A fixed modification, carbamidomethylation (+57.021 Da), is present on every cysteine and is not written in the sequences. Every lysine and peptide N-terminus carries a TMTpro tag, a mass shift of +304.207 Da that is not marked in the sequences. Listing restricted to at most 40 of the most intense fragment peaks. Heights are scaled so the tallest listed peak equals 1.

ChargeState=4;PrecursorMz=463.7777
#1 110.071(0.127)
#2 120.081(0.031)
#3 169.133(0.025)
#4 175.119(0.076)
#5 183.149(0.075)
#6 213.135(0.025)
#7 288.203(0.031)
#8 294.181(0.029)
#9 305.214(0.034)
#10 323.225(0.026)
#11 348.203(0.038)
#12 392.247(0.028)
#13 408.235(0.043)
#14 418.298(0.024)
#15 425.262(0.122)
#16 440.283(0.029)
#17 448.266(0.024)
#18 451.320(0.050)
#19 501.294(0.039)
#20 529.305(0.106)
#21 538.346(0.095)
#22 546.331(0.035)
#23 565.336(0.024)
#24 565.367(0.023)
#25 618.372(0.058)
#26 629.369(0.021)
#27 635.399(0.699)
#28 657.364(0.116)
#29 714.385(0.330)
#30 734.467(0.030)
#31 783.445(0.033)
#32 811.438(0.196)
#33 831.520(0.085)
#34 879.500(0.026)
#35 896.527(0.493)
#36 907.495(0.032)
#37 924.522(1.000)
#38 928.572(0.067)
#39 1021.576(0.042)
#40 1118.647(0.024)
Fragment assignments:
y1 +R	175.119
y2 +L	288.203
y3 +H	425.262
y3^2	213.135
y4 +L	538.346
y5 +P	635.399
y6 +V	734.467
y7 +P	831.520
y8 +P	928.572
b1 +S	392.247
b2 +H	529.305
b3 +Q	657.364
b4 +G	714.385
b5 +P	811.438
b6 +L	924.522
b7 +P	1021.576
y3-17	408.235
y5-17	618.372
b6-17	907.495
a3	629.369
a5	783.445
a6	896.527
internal PPV	294.181
internal PLH	348.203
imm(H)	110.071
cleaved tag	305.214
Sequence: SHQGPLPPVPLHLR
P(correct): 0.99
Modifications: only the fixed ones
Matched intensity: 90%
Backbone bonds with an ion: 13 of 13
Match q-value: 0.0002
Observed mass: 1851.082 Da

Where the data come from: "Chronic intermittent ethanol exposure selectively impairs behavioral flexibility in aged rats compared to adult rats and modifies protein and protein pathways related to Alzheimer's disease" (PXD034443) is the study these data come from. This sample is of Rattus norvegicus origin. The sample: material: hippocampus; time: young adult (8 weeks old at start); tmt mix: ethanol gavage and water gavage rats; fraction: 10. Cleaved with trypsin. The instrument used was Q Exactive HF.